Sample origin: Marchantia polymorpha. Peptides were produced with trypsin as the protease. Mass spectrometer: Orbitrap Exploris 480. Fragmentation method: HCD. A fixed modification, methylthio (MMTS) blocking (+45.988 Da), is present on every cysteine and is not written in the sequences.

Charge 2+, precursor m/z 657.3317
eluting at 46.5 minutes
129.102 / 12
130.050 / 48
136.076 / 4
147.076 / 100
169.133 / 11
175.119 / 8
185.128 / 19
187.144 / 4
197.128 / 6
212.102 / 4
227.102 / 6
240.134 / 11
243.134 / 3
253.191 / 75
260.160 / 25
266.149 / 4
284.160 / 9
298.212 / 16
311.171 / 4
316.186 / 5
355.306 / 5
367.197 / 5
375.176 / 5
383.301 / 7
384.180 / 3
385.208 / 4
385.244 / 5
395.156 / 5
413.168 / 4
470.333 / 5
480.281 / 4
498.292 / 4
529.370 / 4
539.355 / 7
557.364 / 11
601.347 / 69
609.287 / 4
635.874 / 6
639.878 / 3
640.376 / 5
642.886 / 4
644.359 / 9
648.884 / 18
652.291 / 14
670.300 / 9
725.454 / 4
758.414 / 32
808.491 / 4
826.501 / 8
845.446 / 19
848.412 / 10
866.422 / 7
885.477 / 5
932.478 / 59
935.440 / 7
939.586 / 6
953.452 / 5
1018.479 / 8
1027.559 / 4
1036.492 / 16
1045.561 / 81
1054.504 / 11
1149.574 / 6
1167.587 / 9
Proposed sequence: EKEGPEPVSTLQ
Assignment confidence: firm, 99%
Other candidates: -
PTMs: none
Precursor error: -1.7 ppm
Share of listed intensity explained: 36%
Termini: one end was not made by the enzyme
Residues the ladder does not order: E1-E6
Peak labels: 130.050: y1-NH3 | 147.076: y1 | 240.134: b2-H2O | 243.134: y2-NH3 | 260.160: y2 | 266.149: PVS-H2O internal | 284.160: PVS internal | 375.176: b7-H2O++ | 384.180: b7++ | 385.208: PVST internal | 413.168: EGPE internal | 498.292: PVSTL internal | 644.359: y6 | 652.291: b6-H2O | 670.300: b6 | 848.412: b8-H2O | 866.422: b8 | 935.440: b9-H2O | 953.452: b9 | 1036.492: b10-H2O | 1054.504: b10 | 1149.574: b11-H2O | 1167.587: b11